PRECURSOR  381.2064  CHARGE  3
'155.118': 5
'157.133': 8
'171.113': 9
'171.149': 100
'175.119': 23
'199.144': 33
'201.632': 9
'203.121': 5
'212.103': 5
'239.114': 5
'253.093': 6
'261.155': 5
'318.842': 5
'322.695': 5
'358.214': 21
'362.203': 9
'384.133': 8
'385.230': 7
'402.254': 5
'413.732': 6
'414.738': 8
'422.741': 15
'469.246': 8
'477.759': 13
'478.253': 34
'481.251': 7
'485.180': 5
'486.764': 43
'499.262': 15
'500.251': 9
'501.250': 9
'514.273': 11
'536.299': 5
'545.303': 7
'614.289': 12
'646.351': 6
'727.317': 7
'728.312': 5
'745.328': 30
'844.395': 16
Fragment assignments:
261.155	y2
362.203	y3
499.262	y4
614.289	y5
745.328	y6
844.395	y7
199.144	b2
481.251	y4-18
727.317	y6-18
171.149	a2
239.114	int HT
253.093	int DH
384.133	int MDH
485.180	int MDHT
Sequence: VVVVMDHTNK (confident, 99%)
Modified residues: none
Monoisotopic mass: 1140.5961 Da
Matched intensity: 48%
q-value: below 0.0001
Protein's organism: Ruegeria pomeroyi

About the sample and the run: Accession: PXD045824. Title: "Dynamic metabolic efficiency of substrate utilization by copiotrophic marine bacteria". Species in the dataset: Alteromonas macleodii and Ruegeria pomeroyi DSS-3. Digestion was done with trypsin. Run on Orbitrap Fusion.